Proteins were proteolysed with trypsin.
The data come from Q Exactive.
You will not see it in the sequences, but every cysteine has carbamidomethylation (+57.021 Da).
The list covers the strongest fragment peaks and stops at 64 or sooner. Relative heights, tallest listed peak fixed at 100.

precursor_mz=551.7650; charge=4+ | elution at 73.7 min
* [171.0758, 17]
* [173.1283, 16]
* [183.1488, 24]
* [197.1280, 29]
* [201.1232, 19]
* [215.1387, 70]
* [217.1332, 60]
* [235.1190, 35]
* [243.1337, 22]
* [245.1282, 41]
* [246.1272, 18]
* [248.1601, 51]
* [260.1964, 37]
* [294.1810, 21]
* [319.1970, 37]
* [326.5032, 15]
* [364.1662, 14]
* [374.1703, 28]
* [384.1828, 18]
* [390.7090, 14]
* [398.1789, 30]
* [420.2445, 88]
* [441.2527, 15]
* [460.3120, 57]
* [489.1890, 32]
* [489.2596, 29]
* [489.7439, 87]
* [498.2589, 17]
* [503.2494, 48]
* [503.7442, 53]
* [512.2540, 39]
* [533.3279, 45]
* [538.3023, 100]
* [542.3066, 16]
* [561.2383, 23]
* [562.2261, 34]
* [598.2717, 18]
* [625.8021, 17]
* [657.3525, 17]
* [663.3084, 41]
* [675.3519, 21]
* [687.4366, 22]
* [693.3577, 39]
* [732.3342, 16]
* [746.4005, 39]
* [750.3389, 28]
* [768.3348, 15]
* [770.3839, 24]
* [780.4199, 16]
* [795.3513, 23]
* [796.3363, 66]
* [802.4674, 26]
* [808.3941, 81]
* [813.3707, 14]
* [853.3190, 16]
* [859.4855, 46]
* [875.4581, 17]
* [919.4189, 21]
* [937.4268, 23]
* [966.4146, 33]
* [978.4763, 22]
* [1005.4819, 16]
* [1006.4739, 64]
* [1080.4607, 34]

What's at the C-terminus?
Lysine, written K.

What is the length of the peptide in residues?
19 residues long.

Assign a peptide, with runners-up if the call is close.
QSPEHPHPIPFEDCLTATK, 99%

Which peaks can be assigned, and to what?
y2: 248.1601
y3: 319.1970
internal-PFE: 374.1703
b7-H2O²⁺: 398.1789
y4: 420.2445
b9-H2O²⁺: 503.2494
b9-NH3²⁺: 503.7442
b9²⁺: 512.2540
y5: 533.3279
internal-PHPIP: 542.3066
b5-H2O: 561.2383
b5-NH3: 562.2261
internal-PEHPH: 598.2717
b11-NH3²⁺: 625.8021
y6-H2O: 675.3519
y6: 693.3577
b7-H2O: 795.3513
b7-NH3: 796.3363
y8-H2O: 919.4189
y8: 937.4268
b9-H2O: 1005.4819
b9-NH3: 1006.4739
Further peaks fit a co-eluting peptide: IYRDDSTDNISILK (3+, m/z 551.62): y2 260.1964, y4 460.3120, b5 663.3084, y6 687.4366, b6 750.3389, y7 802.4674, b8 966.4146, b9 1080.4607